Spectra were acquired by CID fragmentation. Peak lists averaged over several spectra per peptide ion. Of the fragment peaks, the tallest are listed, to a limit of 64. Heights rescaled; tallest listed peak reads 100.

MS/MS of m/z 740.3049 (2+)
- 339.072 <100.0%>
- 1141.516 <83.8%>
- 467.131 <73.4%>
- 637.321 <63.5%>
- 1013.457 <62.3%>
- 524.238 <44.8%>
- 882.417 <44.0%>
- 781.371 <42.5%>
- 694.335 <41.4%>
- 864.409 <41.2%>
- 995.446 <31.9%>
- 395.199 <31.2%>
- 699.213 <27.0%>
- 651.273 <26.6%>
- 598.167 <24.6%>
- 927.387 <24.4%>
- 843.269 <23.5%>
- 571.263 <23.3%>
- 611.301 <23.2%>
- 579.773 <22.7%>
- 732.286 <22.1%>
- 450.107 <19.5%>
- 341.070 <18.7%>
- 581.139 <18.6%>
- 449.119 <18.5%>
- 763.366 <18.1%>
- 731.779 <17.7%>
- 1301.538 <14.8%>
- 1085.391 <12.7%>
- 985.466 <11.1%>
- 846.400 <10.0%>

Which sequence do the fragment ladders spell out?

The 2+ precursor at m/z 740.3049 corresponds to a neutral mass of 1478.595 Da.

We read the y series from the C-terminus, starting from water plus a proton (19.018):
y ion 339.072: +320.054 = a gap (residues unknown)
y ion 467.131: +128.059 = Q
y ion 598.167: +131.036 = M
y ion 699.213: +101.046 = T
y ion 843.269: +144.056 = a mass that would fit G + S
y ion 1085.391: +242.122 = a mass that would fit E + L/I, or K + N
Step from the final y ion to the whole peptide (MH+): 394.21 = a gap (residues unknown)

b ions in order from the N-terminus, measured from a proton (1.007):
b ion 395.199: +394.192 = a gap (residues unknown)
b ion 524.238: +129.039 = E
b ion 637.321: +113.083 = L/I
b ion 694.335: +57.014 = G
b ion 781.371: +87.036 = S
b ion 882.417: +101.046 = T
b ion 1013.457: +131.040 = M
b ion 1141.516: +128.059 = Q
b ion 1301.538: +160.022 = a mass that would fit C + G
From the end of the b ladder to the whole peptide (MH+, less water): 160.05 = a gap (residues unknown)

From these steps alone: <394.192>ELGSTMQ<160.022><160.05>. L stands for leucine or isoleucine, which have the same mass.

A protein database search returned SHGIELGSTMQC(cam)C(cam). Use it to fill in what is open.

SHGI weighs 394.196, for the gap of 394.192.
C(cam) weighs 160.031, for the gap of 160.022.
C(cam) weighs 160.031, for the gap of 160.05.
Its calculated mass is 1478.595 Da, and the precursor gives 1478.595.

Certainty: 0.99
Assigned peaks: 339.072 y_2, 1141.516 b_11, 467.131 y_3, 637.321 b_6, 1013.457 b_10, 524.238 b_5, 882.417 b_9, 781.371 b_8, 694.335 b_7, 864.409 b_9-H2O, 995.446 b_10-H2O, 395.199 b_4, 699.213 y_5, 651.273 b_12++, 598.167 y_4, 843.269 y_7, 571.263 b_11++, 732.286 p-NH3++ isotope, 450.107 y_3-NH3, 581.139 y_4-NH3, 449.119 y_3-H2O, 763.366 b_8-H2O, 731.779 p-NH3++, 1301.538 b_12, 1085.391 y_9, 985.466 a_10